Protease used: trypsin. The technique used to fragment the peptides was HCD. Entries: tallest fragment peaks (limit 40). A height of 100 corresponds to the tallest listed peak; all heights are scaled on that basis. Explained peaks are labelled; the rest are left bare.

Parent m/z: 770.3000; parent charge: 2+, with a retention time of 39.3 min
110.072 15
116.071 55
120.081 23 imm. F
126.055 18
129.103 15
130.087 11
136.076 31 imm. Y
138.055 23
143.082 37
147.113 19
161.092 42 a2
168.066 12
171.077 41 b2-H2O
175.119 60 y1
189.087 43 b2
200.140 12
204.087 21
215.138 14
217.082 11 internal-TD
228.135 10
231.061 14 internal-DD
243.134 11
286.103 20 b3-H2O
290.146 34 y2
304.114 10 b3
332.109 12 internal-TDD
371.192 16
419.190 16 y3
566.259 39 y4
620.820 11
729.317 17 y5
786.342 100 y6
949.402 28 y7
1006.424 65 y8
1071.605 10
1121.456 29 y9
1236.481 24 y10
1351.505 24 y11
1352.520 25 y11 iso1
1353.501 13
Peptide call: STDDDGYGYFEDR, probability 99%
Elemental formula: C65H86N16O28; Calculated mass: 1538.5797 Da; Explained intensity: 69%; Bonds covered: 11 of 12; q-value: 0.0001; Order taken from the database: S1-T2